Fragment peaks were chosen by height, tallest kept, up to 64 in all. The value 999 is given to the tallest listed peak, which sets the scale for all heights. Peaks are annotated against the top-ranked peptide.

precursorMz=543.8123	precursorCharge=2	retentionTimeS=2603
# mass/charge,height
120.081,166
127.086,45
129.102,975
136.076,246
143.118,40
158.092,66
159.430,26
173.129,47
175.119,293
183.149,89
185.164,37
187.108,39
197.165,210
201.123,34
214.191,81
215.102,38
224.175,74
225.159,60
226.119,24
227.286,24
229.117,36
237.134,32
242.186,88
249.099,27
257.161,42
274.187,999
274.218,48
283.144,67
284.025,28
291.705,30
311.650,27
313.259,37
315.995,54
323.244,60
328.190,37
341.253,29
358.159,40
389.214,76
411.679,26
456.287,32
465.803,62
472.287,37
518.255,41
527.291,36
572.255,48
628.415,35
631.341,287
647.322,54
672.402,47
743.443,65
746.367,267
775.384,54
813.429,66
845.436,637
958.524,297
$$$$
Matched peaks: y1 +R (175.119), y2 +V (274.187), y3 +D (389.214), y4 +E (518.255), y5 +L (631.341), y6 +D (746.367), y7 +V (845.436), y8 +I (958.524), b2 +KI (242.186), b3 +V (341.253), b4 +D (456.287), b7 +LED (813.429), y1-NH3 (158.092), y2-NH3 (257.161), b2-H2O (224.175), b2-NH3 (225.159), b3-H2O (323.244), a2 (214.191), a3 (313.259), internal-VD-CO (187.108), internal-DL-CO (201.123), internal-VD (215.102), internal-DL (229.117), internal-DLE (358.159)
Leading candidate: KIVDLEDVR [99%]
Modifications: none; Calculated monoisotopic mass: 1085.6081 Da; Bonds covered: 8 of 8; Source protein: Dynein (PTSG_09935, F2UNK1); Precursor neutral mass: 1085.610 Da; Stretches of unproven order: none

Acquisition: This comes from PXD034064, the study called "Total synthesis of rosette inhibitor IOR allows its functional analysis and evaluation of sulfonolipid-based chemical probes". Proteins were subjected to digestion with trypsin.